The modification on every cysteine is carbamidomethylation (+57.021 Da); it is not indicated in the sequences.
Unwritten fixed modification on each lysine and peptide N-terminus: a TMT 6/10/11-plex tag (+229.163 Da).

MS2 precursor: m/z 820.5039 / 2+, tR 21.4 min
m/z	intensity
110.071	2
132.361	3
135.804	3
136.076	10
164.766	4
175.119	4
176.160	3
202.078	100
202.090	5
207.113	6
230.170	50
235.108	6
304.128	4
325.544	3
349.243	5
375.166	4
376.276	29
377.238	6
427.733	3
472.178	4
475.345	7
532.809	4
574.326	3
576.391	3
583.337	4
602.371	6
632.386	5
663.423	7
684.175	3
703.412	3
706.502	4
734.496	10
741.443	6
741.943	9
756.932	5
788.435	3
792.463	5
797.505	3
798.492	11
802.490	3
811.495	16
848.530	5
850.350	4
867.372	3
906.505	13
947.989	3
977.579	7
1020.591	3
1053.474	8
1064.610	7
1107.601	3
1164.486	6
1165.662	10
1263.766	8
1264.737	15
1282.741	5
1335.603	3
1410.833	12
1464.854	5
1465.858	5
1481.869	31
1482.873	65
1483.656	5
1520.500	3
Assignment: FKNESTVK - 0.99
Modified residues: only the fixed ones
Mass error: +1.2 ppm
Cleavages seen: 7 of 7
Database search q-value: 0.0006
Observed mass: 1638.993 Da
Peak annotations:
230.170  whole tag
349.243  a1
376.276  y1
377.238  b1
475.345  y2
532.809  b5²⁺
574.326  b6-H2O²⁺
576.391  y3
583.337  b6²⁺
632.386  y7²⁺
663.423  y4
706.502  a2
734.496  b2
792.463  y5
811.495  precursor-H2O²⁺
848.530  b3
906.505  y6
977.579  b4
1064.610  b5
1165.662  b6
1263.766  y7
1264.737  b7

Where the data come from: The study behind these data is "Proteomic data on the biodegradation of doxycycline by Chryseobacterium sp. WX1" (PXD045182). Sample species: Chryseobacterium sp. P567. Sample conditions: strain: WX1; material: cells; time: 24 h; medium: doxycycline degradation medium. Digestion protease: trypsin. Instrument: Orbitrap Exploris 480, HCD.